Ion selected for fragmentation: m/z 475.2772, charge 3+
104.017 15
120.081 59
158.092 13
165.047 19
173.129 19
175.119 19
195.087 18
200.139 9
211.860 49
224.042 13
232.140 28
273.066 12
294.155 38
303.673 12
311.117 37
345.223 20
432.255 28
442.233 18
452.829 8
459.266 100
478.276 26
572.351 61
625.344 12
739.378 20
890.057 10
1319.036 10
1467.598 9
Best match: GHVIAFNILNIGR [confident]
Modifications: none
Precursor error: +0.1 ppm
Matched intensity: 58%
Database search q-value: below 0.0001
From protein: Probable acyl-CoA dehydrogenase (fadE, O32176)
Observed mass: 1422.810 Da
Residues the ladder does not order: G1-H2, I4-A5, N7-I8
Ion assignments: 459.266: y4 | 572.351: y5 | 120.081: immonium F | 294.155: b3 | 232.140: y2 | 478.276: b5 | 345.223: y3 | 175.119: y1 | 195.087: b2 | 158.092: y1-NH3 | 625.344: b6

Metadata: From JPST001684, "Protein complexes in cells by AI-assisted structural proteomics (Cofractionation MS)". The sample was obtained from Bacillus subtilis subsp. subtilis str. 168. B. subtilis 168 cells crosslinked in cell with DSSO or untreated, lysed, native size-exclusion co-fractionation, trypsin digestion, C18 cleanup; label-free LC-MS/MS on Q Exactive HF with Ultimate 3000, 90 min gradient; MaxQuant peak lists. Peptides were generated by digestion with trypsin.